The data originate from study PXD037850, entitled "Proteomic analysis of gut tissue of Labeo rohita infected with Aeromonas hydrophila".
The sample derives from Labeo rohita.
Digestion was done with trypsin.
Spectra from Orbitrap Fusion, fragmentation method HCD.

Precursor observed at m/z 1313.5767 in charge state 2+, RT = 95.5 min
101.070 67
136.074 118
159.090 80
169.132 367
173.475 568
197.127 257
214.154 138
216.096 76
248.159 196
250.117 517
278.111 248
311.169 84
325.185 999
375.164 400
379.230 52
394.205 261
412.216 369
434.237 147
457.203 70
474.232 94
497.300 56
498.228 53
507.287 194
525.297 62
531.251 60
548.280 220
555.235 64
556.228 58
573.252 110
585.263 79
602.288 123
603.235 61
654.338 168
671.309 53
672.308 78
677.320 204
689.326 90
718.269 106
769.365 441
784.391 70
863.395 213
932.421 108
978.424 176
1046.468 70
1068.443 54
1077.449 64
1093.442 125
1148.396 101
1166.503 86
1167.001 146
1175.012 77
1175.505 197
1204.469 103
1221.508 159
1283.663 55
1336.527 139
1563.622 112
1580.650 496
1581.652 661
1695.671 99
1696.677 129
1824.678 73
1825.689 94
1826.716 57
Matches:
  NYPVQSIEDPFDQDDWENWTK, high
Matched intensity: 75%
Bond coverage: 16 of 20
From protein: Beta-enolase (H4Q32_026773, A0ABQ8KZD5)
Observed mass: 2625.139 Da
Residues whose order the peaks leave open: N1-Y2, I7-E8, P10-F11, T20-K21
Peak labels:
248.159: y2
434.237: y3
548.280: y4
677.320: y5
863.395: y6
978.424: y7
1093.442: y8
1221.508: y9
1336.527: y10
1580.650: y12
1695.671: y13
1175.012: y19++
278.111: b2
375.164: b3
474.232: b4
602.288: b5
689.326: b6
1046.468: b9
531.251: y4-NH3
1204.469: y9-NH3
1563.622: y12-NH3
1068.443: y17-NH3++
1166.503: y19-NH3++
457.203: b4-NH3
585.263: b5-NH3
671.309: b6-H2O
784.391: b7-H2O
250.117: a2
169.132: internal-PV-CO
197.127: internal-PV
216.096: internal-QS
325.185: internal-PVQ
412.216: internal-PVQS
525.297: internal-PVQSI
603.235: internal-PFDQD
654.338: internal-PVQSIE
101.070: imm(Q)
136.074: imm(Y)
159.090: imm(W)
1167.001: y19-NH3++ isotope
1175.505: y19++ isotope
1581.652: y12 isotope
1696.677: y13 isotope